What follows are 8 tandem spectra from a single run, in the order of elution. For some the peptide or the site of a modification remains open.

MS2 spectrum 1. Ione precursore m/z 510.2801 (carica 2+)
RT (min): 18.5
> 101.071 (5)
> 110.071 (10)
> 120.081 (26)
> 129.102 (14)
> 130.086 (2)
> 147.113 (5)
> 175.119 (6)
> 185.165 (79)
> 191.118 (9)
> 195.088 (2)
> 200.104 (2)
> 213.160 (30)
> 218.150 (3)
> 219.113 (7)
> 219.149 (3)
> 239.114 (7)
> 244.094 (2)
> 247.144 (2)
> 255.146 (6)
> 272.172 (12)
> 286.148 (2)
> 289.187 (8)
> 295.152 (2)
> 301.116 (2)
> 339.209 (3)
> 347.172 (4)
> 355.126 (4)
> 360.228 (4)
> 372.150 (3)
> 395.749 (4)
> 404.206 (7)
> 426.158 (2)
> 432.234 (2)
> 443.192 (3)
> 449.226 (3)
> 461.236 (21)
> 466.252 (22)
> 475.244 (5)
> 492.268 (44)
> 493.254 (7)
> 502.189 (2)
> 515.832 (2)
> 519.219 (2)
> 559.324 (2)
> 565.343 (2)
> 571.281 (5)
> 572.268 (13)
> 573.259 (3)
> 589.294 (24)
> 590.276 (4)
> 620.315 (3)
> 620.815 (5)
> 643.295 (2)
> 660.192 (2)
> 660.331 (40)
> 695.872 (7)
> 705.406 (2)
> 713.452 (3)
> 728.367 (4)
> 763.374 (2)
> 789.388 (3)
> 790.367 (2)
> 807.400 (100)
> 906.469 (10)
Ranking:
#1 LVFAQGDAAK [99%]
Calculated mass: 1018.5447 Da
Peak assignments:
> 101.071 (5) "immonium Q"
> 110.071 (10) "?"
> 120.081 (26) "immonium F"
> 129.102 (14) "y1-18"
> 130.086 (2) "y1-17"
> 147.113 (5) "y1"
> 175.119 (6) "?"
> 185.165 (79) "a2"
> 191.118 (9) "internal FA-28"
> 195.088 (2) "?"
> 200.104 (2) "internal AQ"
> 213.160 (30) "b2"
> 218.150 (3) "y2"
> 219.113 (7) "internal FA"
> 219.149 (3) "internal VF-28"
> 239.114 (7) "?"
> 244.094 (2) "internal GDA"
> 247.144 (2) "internal VF"
> 255.146 (6) "?"
> 272.172 (12) "?"
> 286.148 (2) "y6-18(2+)"
> 289.187 (8) "y3"
> 295.152 (2) "y6(2+)"
> 301.116 (2) "internal QGD"
> 339.209 (3) "?"
> 347.172 (4) "internal FAQ"
> 355.126 (4) "?"
> 360.228 (4) "b3"
> 372.150 (3) "internal AQGD"
> 395.749 (4) "?"
> 404.206 (7) "?"
> 426.158 (2) "?"
> 432.234 (2) "?"
> 443.192 (3) "?"
> 449.226 (3) "?"
> 461.236 (21) "y5"
> 466.252 (22) "?"
> 475.244 (5) "?"
> 492.268 (44) "?"
> 493.254 (7) "?"
> 502.189 (2) "?"
> 515.832 (2) "?"
> 519.219 (2) "?"
> 559.324 (2) "b5"
> 565.343 (2) "?"
> 571.281 (5) "y6-18"
> 572.268 (13) "y6-17"
> 573.259 (3) "?"
> 589.294 (24) "y6"
> 590.276 (4) "?"
> 620.315 (3) "?"
> 620.815 (5) "?"
> 643.295 (2) "?"
> 660.192 (2) "?"
> 660.331 (40) "y7"
> 695.872 (7) "?"
> 705.406 (2) "?"
> 713.452 (3) "?"
> 728.367 (4) "?"
> 763.374 (2) "?"
> 789.388 (3) "y8-18"
> 790.367 (2) "y8-17"
> 807.400 (100) "y8"
> 906.469 (10) "y9"

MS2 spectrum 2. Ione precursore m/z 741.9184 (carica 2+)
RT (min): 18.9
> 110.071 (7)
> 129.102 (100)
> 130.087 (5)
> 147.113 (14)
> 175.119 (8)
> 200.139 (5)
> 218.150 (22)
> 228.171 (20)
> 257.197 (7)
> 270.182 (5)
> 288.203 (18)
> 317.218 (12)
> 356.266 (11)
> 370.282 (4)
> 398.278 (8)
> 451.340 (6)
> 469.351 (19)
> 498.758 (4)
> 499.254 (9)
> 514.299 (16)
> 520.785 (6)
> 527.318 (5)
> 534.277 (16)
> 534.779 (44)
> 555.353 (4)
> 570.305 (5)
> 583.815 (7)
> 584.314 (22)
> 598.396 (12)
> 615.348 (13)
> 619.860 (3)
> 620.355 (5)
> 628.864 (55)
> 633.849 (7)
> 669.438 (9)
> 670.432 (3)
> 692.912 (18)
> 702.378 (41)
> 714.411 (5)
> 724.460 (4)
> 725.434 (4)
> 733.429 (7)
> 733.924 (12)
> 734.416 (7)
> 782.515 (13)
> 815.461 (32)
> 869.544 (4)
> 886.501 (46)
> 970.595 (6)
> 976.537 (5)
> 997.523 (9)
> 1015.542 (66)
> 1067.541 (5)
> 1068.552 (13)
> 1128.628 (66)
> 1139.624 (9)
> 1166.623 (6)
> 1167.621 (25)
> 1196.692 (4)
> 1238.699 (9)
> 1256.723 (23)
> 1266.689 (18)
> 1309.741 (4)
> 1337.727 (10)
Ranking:
#1 PSILRDGQEAVVAK [75%]
Peak assignments:
> 110.071 (7) "?"
> 129.102 (100) "y1-18"
> 130.087 (5) "y1-17"
> 147.113 (14) "y1"
> 175.119 (8) "?"
> 200.139 (5) "y2-18"
> 218.150 (22) "y2"
> 228.171 (20) "?"
> 257.197 (7) "?"
> 270.182 (5) "a3"
> 288.203 (18) "?"
> 317.218 (12) "y3"
> 356.266 (11) "?"
> 370.282 (4) "?"
> 398.278 (8) "y4-18"
> 451.340 (6) "?"
> 469.351 (19) "?"
> 498.758 (4) "b9(2+)"
> 499.254 (9) "?"
> 514.299 (16) "?"
> 520.785 (6) "?"
> 527.318 (5) "?"
> 534.277 (16) "b10(2+)"
> 534.779 (44) "?"
> 555.353 (4) "?"
> 570.305 (5) "?"
> 583.815 (7) "b11(2+)"
> 584.314 (22) "?"
> 598.396 (12) "?"
> 615.348 (13) "?"
> 619.860 (3) "?"
> 620.355 (5) "?"
> 628.864 (55) "?"
> 633.849 (7) "?"
> 669.438 (9) "?"
> 670.432 (3) "?"
> 692.912 (18) "?"
> 702.378 (41) "?"
> 714.411 (5) "?"
> 724.460 (4) "?"
> 725.434 (4) "?"
> 733.429 (7) "?"
> 733.924 (12) "?"
> 734.416 (7) "?"
> 782.515 (13) "?"
> 815.461 (32) "?"
> 869.544 (4) "?"
> 886.501 (46) "?"
> 970.595 (6) "?"
> 976.537 (5) "?"
> 997.523 (9) "?"
> 1015.542 (66) "?"
> 1067.541 (5) "b10"
> 1068.552 (13) "?"
> 1128.628 (66) "?"
> 1139.624 (9) "?"
> 1166.623 (6) "b11"
> 1167.621 (25) "?"
> 1196.692 (4) "?"
> 1238.699 (9) "?"
> 1256.723 (23) "?"
> 1266.689 (18) "?"
> 1309.741 (4) "?"
> 1337.727 (10) "?"

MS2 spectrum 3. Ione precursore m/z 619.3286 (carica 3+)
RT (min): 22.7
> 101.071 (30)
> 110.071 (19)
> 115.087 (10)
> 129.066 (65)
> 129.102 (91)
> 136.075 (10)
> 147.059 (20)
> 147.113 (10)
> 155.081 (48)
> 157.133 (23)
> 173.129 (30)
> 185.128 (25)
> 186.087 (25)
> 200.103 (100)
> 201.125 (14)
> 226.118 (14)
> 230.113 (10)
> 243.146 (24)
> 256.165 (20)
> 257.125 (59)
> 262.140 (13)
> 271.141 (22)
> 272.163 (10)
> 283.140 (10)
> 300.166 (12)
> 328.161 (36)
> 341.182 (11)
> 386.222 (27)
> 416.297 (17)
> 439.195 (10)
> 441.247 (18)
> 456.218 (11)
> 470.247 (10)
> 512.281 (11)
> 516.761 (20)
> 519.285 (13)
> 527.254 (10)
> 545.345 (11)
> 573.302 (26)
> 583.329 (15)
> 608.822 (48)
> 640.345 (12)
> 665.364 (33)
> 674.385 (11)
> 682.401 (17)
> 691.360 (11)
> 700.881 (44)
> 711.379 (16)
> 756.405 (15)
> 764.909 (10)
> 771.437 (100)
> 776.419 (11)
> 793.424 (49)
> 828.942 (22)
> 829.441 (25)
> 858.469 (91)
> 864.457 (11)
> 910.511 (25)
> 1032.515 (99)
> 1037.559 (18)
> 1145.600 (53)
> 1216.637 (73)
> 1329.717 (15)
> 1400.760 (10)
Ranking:
#1 AGAAGQAIALC[Propionamide]SPEEIRK [90%]
Calculated mass: 1854.9622 Da
Peak assignments:
> 101.071 (30) "a2"
> 110.071 (19) "?"
> 115.087 (10) "?"
> 129.066 (65) "b2"
> 129.102 (91) "y1-18"
> 136.075 (10) "?"
> 147.059 (20) "?"
> 147.113 (10) "y1"
> 155.081 (48) "?"
> 157.133 (23) "internal AI-28"
> 173.129 (30) "?"
> 185.128 (25) "internal AI"
> 186.087 (25) "internal GQ"
> 200.103 (100) "b3"
> 201.125 (14) "?"
> 226.118 (14) "?"
> 230.113 (10) "?"
> 243.146 (24) "a4"
> 256.165 (20) "internal AIA"
> 257.125 (59) "internal AGQ"
> 262.140 (13) "?"
> 271.141 (22) "b4"
> 272.163 (10) "?"
> 283.140 (10) "?"
> 300.166 (12) "a5"
> 328.161 (36) "b5"
> 341.182 (11) "?"
> 386.222 (27) "y6(2+)"
> 416.297 (17) "y3"
> 439.195 (10) "b6-17"
> 441.247 (18) "?"
> 456.218 (11) "b6"
> 470.247 (10) "?"
> 512.281 (11) "?"
> 516.761 (20) "y8(2+)"
> 519.285 (13) "?"
> 527.254 (10) "b7"
> 545.345 (11) "y4"
> 573.302 (26) "y9(2+)"
> 583.329 (15) "?"
> 608.822 (48) "y10(2+)"
> 640.345 (12) "b8"
> 665.364 (33) "y11(2+)"
> 674.385 (11) "y5"
> 682.401 (17) "?"
> 691.360 (11) "?"
> 700.881 (44) "y12(2+)"
> 711.379 (16) "b9"
> 756.405 (15) "y13-17(2+)"
> 764.909 (10) "y13(2+)"
> 771.437 (100) "y6"
> 776.419 (11) "?"
> 793.424 (49) "y14(2+)"
> 828.942 (22) "y15(2+)"
> 829.441 (25) "y15(2+) iso1"
> 858.469 (91) "y7"
> 864.457 (11) "y16(2+)"
> 910.511 (25) "?"
> 1032.515 (99) "y8"
> 1037.559 (18) "?"
> 1145.600 (53) "y9"
> 1216.637 (73) "y10"
> 1329.717 (15) "y11"
> 1400.760 (10) "y12"

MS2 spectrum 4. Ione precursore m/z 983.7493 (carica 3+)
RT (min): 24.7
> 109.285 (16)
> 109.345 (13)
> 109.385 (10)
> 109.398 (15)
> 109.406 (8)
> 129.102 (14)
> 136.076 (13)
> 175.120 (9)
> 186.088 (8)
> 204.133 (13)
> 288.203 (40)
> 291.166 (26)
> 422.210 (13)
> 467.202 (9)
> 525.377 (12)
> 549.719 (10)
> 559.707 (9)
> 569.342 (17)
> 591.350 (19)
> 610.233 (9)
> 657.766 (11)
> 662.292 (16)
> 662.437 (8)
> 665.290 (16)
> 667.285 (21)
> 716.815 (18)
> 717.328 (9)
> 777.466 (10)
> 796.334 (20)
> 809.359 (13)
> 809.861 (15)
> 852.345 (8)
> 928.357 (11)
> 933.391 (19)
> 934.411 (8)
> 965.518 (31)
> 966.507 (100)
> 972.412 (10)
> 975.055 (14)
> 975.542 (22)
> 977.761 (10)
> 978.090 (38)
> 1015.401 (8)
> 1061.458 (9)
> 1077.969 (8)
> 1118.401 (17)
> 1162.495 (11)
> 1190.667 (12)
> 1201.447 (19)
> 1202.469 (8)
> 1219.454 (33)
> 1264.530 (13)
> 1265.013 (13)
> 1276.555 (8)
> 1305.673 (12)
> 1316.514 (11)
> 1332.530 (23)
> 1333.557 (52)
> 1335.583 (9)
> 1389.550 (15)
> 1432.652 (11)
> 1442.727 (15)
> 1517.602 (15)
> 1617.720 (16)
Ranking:
#1 RFNEDCYC[Propionamide]TIGQVGNTQH[Oxidation]MNEMSGK [20%]
#2 RFNEDCYC[Propionamide]TIGQVGNTQHM[Oxidation]NEMSGK [15%]
Localization is not certain.
Peak assignments (top candidate):
> 109.285 (16) "?"
> 109.345 (13) "?"
> 109.385 (10) "?"
> 109.398 (15) "?"
> 109.406 (8) "?"
> 129.102 (14) "y1-18"
> 136.076 (13) "immonium Y"
> 175.120 (9) "?"
> 186.088 (8) "?"
> 204.133 (13) "y2"
> 288.203 (40) "?"
> 291.166 (26) "y3"
> 422.210 (13) "y4"
> 467.202 (9) "?"
> 525.377 (12) "?"
> 549.719 (10) "?"
> 559.707 (9) "?"
> 569.342 (17) "?"
> 591.350 (19) "?"
> 610.233 (9) "?"
> 657.766 (11) "?"
> 662.292 (16) "b5"
> 662.437 (8) "?"
> 665.290 (16) "y6"
> 667.285 (21) "?"
> 716.815 (18) "?"
> 717.328 (9) "?"
> 777.466 (10) "?"
> 796.334 (20) "y7"
> 809.359 (13) "?"
> 809.861 (15) "?"
> 852.345 (8) "?"
> 928.357 (11) "b7"
> 933.391 (19) "?"
> 934.411 (8) "?"
> 965.518 (31) "?"
> 966.507 (100) "?"
> 972.412 (10) "?"
> 975.055 (14) "?"
> 975.542 (22) "?"
> 977.761 (10) "p-18(3+)"
> 978.090 (38) "p-17(3+)"
> 1015.401 (8) "?"
> 1061.458 (9) "?"
> 1077.969 (8) "?"
> 1118.401 (17) "?"
> 1162.495 (11) "?"
> 1190.667 (12) "?"
> 1201.447 (19) "?"
> 1202.469 (8) "?"
> 1219.454 (33) "?"
> 1264.530 (13) "b21(2+)"
> 1265.013 (13) "?"
> 1276.555 (8) "?"
> 1305.673 (12) "?"
> 1316.514 (11) "b10"
> 1332.530 (23) "y12-17"
> 1333.557 (52) "?"
> 1335.583 (9) "?"
> 1389.550 (15) "?"
> 1432.652 (11) "?"
> 1442.727 (15) "?"
> 1517.602 (15) "?"
> 1617.720 (16) "?"

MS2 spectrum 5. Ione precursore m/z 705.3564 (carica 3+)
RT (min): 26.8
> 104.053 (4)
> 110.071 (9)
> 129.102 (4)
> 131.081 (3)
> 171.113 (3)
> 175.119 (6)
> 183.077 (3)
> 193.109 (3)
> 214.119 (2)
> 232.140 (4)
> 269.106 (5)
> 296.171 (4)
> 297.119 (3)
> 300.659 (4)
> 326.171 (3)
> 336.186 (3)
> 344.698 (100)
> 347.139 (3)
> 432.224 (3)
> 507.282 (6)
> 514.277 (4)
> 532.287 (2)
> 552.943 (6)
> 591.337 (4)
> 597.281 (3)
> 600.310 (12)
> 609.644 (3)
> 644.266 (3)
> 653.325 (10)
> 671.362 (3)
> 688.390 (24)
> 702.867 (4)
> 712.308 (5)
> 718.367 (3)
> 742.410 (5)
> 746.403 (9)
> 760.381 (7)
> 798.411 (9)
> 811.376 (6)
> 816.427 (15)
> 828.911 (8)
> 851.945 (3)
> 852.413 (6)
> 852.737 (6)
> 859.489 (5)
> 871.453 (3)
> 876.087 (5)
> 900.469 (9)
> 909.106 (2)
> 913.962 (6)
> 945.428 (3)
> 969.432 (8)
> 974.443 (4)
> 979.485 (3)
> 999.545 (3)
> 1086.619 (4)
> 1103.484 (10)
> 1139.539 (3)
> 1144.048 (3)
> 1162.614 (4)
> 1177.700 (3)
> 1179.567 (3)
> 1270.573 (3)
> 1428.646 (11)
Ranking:
#1 EANPAPVC[Propionamide]VYKEPDLIER [40%]
Peak assignments:
> 104.053 (4) "?"
> 110.071 (9) "?"
> 129.102 (4) "?"
> 131.081 (3) "?"
> 171.113 (3) "?"
> 175.119 (6) "y1"
> 183.077 (3) "b2-18"
> 193.109 (3) "?"
> 214.119 (2) "?"
> 232.140 (4) "?"
> 269.106 (5) "?"
> 296.171 (4) "?"
> 297.119 (3) "b3-18"
> 300.659 (4) "?"
> 326.171 (3) "?"
> 336.186 (3) "?"
> 344.698 (100) "?"
> 347.139 (3) "?"
> 432.224 (3) "?"
> 507.282 (6) "?"
> 514.277 (4) "?"
> 532.287 (2) "?"
> 552.943 (6) "?"
> 591.337 (4) "?"
> 597.281 (3) "?"
> 600.310 (12) "?"
> 609.644 (3) "?"
> 644.266 (3) "?"
> 653.325 (10) "?"
> 671.362 (3) "?"
> 688.390 (24) "?"
> 702.867 (4) "?"
> 712.308 (5) "?"
> 718.367 (3) "y11(2+)"
> 742.410 (5) "y6"
> 746.403 (9) "?"
> 760.381 (7) "?"
> 798.411 (9) "?"
> 811.376 (6) "?"
> 816.427 (15) "y13(2+)"
> 828.911 (8) "?"
> 851.945 (3) "y14(2+)"
> 852.413 (6) "?"
> 852.737 (6) "?"
> 859.489 (5) "?"
> 871.453 (3) "y7"
> 876.087 (5) "?"
> 900.469 (9) "y15(2+)"
> 909.106 (2) "?"
> 913.962 (6) "?"
> 945.428 (3) "?"
> 969.432 (8) "?"
> 974.443 (4) "?"
> 979.485 (3) "?"
> 999.545 (3) "y8"
> 1086.619 (4) "?"
> 1103.484 (10) "?"
> 1139.539 (3) "?"
> 1144.048 (3) "?"
> 1162.614 (4) "y9"
> 1177.700 (3) "?"
> 1179.567 (3) "?"
> 1270.573 (3) "?"
> 1428.646 (11) "?"

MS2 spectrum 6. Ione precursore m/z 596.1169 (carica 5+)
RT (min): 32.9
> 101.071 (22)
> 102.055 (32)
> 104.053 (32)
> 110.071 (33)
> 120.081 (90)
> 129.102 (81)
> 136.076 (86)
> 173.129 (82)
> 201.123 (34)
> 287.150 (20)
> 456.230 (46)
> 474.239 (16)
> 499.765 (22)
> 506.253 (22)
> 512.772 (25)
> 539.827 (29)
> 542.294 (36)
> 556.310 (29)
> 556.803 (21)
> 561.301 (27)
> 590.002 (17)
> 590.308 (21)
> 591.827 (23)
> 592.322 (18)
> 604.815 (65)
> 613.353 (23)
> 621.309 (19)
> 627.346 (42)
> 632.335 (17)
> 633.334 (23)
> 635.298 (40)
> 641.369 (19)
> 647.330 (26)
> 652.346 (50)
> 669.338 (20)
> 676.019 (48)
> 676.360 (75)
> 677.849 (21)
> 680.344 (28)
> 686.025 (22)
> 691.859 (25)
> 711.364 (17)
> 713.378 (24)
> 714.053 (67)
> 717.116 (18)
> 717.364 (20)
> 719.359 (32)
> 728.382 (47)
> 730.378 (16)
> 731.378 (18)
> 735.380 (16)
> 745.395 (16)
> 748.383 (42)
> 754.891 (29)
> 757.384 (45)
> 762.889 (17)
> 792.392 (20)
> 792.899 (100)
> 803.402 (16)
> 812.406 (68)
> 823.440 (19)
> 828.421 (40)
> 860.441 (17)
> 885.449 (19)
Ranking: unknown

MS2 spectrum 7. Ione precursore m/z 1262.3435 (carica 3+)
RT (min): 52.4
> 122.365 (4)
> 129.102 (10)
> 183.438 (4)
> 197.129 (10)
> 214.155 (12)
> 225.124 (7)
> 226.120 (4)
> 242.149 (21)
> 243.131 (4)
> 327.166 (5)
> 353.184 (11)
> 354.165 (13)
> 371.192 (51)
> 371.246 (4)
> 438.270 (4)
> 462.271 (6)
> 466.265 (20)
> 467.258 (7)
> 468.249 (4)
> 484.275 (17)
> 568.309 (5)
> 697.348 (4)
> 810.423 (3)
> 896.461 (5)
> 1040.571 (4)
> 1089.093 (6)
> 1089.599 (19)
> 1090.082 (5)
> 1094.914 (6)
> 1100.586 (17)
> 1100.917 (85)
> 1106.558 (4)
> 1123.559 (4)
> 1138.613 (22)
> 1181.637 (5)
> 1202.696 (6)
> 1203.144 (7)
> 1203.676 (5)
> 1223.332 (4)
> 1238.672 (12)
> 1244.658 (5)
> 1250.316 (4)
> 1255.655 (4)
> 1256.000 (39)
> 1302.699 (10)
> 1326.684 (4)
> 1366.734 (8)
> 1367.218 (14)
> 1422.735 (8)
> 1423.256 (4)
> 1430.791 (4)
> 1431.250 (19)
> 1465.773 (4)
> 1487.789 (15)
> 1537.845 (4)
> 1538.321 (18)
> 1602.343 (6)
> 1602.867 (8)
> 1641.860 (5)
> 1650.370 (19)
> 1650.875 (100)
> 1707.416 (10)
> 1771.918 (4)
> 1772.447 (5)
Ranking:
#1 QLELPGATLQEQAQ[Deamidated]VSAQMTEAQKISGELIKSLSR isolated at M+1 [85%]
Calculated mass: 3782.9724 Da
Peak assignments:
> 122.365 (4) "?"
> 129.102 (10) "?"
> 183.438 (4) "?"
> 197.129 (10) "?"
> 214.155 (12) "a2"
> 225.124 (7) "b2-17"
> 226.120 (4) "internal PGA"
> 242.149 (21) "b2"
> 243.131 (4) "?"
> 327.166 (5) "internal PGAT"
> 353.184 (11) "b3-18"
> 354.165 (13) "b3-17"
> 371.192 (51) "b3"
> 371.246 (4) "?"
> 438.270 (4) "?"
> 462.271 (6) "y4"
> 466.265 (20) "b4-18"
> 467.258 (7) "b4-17"
> 468.249 (4) "?"
> 484.275 (17) "b4"
> 568.309 (5) "internal PGATLQ"
> 697.348 (4) "?"
> 810.423 (3) "?"
> 896.461 (5) "?"
> 1040.571 (4) "?"
> 1089.093 (6) "y20(2+)"
> 1089.599 (19) "y20(2+) iso1"
> 1090.082 (5) "?"
> 1094.914 (6) "?"
> 1100.586 (17) "?"
> 1100.917 (85) "?"
> 1106.558 (4) "?"
> 1123.559 (4) "?"
> 1138.613 (22) "y21(2+)"
> 1181.637 (5) "?"
> 1202.696 (6) "y11"
> 1203.144 (7) "y22(2+)"
> 1203.676 (5) "?"
> 1223.332 (4) "?"
> 1238.672 (12) "y23(2+)"
> 1244.658 (5) "?"
> 1250.316 (4) "?"
> 1255.655 (4) "?"
> 1256.000 (39) "p-18(3+)"
> 1302.699 (10) "y24(2+)"
> 1326.684 (4) "?"
> 1366.734 (8) "?"
> 1367.218 (14) "y25(2+)"
> 1422.735 (8) "y26-17(2+)"
> 1423.256 (4) "?"
> 1430.791 (4) "?"
> 1431.250 (19) "y26(2+)"
> 1465.773 (4) "?"
> 1487.789 (15) "y27(2+)"
> 1537.845 (4) "?"
> 1538.321 (18) "y28(2+)"
> 1602.343 (6) "y30(2+)"
> 1602.867 (8) "?"
> 1641.860 (5) "y31-18(2+)"
> 1650.370 (19) "?"
> 1650.875 (100) "y31(2+)"
> 1707.416 (10) "y32(2+)"
> 1771.918 (4) "y33(2+)"
> 1772.447 (5) "?"

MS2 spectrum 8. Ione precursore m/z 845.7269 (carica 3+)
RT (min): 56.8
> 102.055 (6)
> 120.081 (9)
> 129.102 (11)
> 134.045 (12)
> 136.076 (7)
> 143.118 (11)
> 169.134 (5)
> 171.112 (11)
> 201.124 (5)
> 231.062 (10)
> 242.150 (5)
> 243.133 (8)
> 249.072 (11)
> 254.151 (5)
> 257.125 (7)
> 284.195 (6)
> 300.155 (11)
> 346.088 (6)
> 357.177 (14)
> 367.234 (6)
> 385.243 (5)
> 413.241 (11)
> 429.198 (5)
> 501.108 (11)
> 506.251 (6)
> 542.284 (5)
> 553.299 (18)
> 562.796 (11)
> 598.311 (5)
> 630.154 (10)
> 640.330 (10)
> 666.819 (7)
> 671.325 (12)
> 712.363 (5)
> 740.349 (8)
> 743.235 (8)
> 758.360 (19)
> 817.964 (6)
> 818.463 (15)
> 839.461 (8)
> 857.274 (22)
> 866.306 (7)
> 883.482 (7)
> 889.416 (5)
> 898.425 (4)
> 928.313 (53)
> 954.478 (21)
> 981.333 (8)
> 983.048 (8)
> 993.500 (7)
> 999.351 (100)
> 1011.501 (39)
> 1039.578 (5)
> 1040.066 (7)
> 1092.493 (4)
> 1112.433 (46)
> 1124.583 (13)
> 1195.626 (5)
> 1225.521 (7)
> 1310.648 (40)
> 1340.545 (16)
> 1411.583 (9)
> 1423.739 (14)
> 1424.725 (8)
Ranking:
#1 LGLEEESPVGLADLIAANIEDDDD with a sodium ion in place of a proton (+21.982 Da); the site is not settled [90%]
Peak assignments:
> 102.055 (6) "immonium E"
> 120.081 (9) "?"
> 129.102 (11) "?"
> 134.045 (12) "y1"
> 136.076 (7) "?"
> 143.118 (11) "a2"
> 169.134 (5) "?"
> 171.112 (11) "b2"
> 201.124 (5) "?"
> 231.062 (10) "y2-18"
> 242.150 (5) "internal GLA"
> 243.133 (8) "internal LE"
> 249.072 (11) "y2"
> 254.151 (5) "internal PVG"
> 257.125 (7) "internal AAN"
> 284.195 (6) "b3"
> 300.155 (11) "internal GLE"
> 346.088 (6) "y3-18"
> 357.177 (14) "internal NIE"
> 367.234 (6) "internal PVGL"
> 385.243 (5) "a4"
> 413.241 (11) "b4"
> 429.198 (5) "internal GLEE"
> 501.108 (11) "y4"
> 506.251 (6) "?"
> 542.284 (5) "b5"
> 553.299 (18) "internal PVGLAD"
> 562.796 (11) "?"
> 598.311 (5) "?"
> 630.154 (10) "y5"
> 640.330 (10) "?"
> 666.819 (7) "?"
> 671.325 (12) "b6"
> 712.363 (5) "?"
> 740.349 (8) "b7-18"
> 743.235 (8) "y6"
> 758.360 (19) "b7"
> 817.964 (6) "?"
> 818.463 (15) "?"
> 839.461 (8) "?"
> 857.274 (22) "y7"
> 866.306 (7) "?"
> 883.482 (7) "?"
> 889.416 (5) "?"
> 898.425 (4) "?"
> 928.313 (53) "y8"
> 954.478 (21) "b9"
> 981.333 (8) "y9-18"
> 983.048 (8) "?"
> 993.500 (7) "?"
> 999.351 (100) "y9"
> 1011.501 (39) "b10"
> 1039.578 (5) "?"
> 1040.066 (7) "?"
> 1092.493 (4) "?"
> 1112.433 (46) "y10"
> 1124.583 (13) "b11"
> 1195.626 (5) "b12"
> 1225.521 (7) "y11"
> 1310.648 (40) "b13"
> 1340.545 (16) "y12"
> 1411.583 (9) "y13"
> 1423.739 (14) "b14"
> 1424.725 (8) "?"

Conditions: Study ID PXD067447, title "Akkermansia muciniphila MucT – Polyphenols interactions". Sample source (organism): Akkermansia muciniphila ATCC BAA-835. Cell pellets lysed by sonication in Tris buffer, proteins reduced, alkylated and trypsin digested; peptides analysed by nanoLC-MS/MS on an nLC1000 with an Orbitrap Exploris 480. Experimental condition: strain: MucT (ATCC BAA-835); material: cells; medium: basal medium; treatment: vehicle control; time: 12 h. Cleaved with trypsin. Run on Orbitrap Exploris 480, fragmented with HCD.